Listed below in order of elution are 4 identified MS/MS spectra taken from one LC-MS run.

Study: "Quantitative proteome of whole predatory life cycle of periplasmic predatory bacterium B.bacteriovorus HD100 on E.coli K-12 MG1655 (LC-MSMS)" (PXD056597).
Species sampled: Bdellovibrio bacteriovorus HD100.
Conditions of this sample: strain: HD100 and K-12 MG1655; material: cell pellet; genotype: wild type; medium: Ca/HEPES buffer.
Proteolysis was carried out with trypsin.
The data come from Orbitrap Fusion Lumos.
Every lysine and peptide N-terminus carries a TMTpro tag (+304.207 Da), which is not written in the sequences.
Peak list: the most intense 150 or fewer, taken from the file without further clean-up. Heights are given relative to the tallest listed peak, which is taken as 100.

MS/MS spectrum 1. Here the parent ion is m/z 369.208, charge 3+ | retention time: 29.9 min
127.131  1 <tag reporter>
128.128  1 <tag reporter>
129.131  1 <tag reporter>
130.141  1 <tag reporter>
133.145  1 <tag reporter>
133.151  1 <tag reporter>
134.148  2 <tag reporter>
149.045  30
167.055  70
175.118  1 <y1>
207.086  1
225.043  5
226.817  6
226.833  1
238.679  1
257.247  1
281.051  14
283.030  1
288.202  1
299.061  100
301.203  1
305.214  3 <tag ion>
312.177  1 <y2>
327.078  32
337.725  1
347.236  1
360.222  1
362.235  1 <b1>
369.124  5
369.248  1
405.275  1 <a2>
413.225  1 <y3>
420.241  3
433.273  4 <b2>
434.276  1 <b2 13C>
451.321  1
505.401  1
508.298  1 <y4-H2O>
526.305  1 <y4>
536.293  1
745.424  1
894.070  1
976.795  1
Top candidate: GAM(ox)LTHR
Confidence in the match: high

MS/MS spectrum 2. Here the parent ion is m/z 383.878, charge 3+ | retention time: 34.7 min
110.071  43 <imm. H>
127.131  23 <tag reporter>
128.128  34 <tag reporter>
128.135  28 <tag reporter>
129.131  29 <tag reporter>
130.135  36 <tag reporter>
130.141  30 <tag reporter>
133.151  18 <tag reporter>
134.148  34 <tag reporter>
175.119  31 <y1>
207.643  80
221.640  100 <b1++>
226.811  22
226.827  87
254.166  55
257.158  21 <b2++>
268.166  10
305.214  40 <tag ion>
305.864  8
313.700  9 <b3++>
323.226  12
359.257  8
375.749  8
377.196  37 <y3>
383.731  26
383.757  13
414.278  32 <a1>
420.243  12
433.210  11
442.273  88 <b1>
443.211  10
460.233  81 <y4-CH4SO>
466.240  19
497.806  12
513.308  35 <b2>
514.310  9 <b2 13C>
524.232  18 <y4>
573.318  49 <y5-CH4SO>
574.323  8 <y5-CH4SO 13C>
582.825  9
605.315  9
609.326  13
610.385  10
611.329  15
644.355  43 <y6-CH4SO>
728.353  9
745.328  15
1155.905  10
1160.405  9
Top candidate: HALM(ox)AMR
Confidence in the match: high
Also possible: HALMAM(ox)R, very low

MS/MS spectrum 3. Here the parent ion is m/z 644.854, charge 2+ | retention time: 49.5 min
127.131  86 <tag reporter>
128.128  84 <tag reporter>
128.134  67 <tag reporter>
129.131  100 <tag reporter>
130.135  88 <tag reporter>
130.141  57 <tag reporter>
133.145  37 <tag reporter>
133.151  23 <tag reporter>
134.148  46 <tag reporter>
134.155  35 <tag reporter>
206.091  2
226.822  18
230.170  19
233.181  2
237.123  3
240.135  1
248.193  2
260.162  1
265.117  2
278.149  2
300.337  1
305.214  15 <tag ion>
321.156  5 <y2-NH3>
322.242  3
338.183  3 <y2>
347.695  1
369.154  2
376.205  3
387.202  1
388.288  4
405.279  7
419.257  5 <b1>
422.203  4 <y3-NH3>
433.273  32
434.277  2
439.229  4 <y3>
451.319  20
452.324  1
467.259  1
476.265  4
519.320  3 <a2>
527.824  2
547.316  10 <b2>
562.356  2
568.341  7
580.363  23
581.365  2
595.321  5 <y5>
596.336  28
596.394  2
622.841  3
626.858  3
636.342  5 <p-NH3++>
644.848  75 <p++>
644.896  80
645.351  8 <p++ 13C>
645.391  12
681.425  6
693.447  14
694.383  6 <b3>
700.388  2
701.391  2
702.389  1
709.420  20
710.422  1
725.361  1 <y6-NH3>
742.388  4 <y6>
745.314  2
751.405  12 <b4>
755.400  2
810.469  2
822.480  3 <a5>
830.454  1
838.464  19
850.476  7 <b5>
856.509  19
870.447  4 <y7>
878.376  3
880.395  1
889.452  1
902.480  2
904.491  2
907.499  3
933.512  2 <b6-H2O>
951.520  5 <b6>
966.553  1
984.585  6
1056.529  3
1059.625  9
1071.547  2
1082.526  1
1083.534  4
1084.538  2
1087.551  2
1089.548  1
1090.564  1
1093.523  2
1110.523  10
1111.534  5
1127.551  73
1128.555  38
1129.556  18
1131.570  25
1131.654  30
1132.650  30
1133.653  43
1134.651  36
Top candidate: NQFGVTYR
Confidence in the match: high

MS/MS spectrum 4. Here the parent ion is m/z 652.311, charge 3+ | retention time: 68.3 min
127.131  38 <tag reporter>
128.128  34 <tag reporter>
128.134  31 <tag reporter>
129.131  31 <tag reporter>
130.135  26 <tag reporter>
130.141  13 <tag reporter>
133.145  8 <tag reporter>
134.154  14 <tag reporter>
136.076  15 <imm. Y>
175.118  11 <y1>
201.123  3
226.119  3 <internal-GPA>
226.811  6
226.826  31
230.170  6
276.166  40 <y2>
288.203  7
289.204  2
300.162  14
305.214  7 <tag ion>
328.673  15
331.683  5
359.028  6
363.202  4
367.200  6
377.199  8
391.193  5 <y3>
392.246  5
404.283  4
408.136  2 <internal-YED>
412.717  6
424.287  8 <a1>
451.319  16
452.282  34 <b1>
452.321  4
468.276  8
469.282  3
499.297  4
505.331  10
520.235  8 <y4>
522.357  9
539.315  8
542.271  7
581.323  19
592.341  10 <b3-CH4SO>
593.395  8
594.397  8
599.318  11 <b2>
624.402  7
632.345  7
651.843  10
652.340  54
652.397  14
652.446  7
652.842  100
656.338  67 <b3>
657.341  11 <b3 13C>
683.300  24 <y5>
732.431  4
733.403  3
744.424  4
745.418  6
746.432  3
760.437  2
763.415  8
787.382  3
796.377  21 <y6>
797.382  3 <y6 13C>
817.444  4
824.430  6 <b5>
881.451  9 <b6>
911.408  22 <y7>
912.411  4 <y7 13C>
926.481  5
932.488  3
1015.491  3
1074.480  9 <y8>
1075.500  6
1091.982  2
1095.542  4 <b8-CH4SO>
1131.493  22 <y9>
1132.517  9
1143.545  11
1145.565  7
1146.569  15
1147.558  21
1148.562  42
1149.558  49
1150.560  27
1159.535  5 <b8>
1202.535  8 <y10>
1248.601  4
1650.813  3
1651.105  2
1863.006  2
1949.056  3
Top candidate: FM(ox)GPAGYDLYEDTR
Confidence in the match: very high